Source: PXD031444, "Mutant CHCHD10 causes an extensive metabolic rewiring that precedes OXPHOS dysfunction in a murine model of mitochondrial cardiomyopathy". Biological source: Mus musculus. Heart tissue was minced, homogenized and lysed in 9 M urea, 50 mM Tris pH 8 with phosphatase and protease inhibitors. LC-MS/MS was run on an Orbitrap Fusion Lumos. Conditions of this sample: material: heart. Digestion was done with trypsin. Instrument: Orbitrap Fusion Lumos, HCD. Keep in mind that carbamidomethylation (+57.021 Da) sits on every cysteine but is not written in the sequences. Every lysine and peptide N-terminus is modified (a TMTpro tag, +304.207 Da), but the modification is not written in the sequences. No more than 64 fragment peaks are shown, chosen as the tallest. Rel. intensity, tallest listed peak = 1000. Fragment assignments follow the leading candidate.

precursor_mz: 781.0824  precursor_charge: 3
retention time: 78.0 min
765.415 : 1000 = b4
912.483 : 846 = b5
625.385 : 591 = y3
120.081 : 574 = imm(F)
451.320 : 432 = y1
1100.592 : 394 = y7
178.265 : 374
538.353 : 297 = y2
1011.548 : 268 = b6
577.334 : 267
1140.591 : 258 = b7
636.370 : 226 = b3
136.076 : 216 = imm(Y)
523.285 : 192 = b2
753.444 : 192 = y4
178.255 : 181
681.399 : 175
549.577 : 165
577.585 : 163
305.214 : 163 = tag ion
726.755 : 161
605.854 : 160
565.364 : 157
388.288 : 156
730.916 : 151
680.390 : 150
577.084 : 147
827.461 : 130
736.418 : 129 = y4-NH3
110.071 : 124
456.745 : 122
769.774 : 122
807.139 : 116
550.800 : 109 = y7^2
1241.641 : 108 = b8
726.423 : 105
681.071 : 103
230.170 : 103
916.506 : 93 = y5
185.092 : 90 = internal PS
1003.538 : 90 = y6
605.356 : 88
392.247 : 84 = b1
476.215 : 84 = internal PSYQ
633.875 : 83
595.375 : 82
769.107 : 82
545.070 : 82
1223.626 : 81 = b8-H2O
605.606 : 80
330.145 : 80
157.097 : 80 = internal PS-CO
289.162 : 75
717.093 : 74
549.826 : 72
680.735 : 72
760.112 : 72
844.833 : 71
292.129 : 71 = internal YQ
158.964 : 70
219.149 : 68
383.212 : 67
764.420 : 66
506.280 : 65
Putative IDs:
  SMLEFVETPSYQSSK [almost certain]
Chemical formula: C92[13C]14H167N19[15N]4O33S
Monoisotopic mass: 2340.2168 Da
Matched intensity: 59%
Source protein: Nebulette (Nebl, Q0II04)
Residues: 315-329
Neutral mass: 2340.225 Da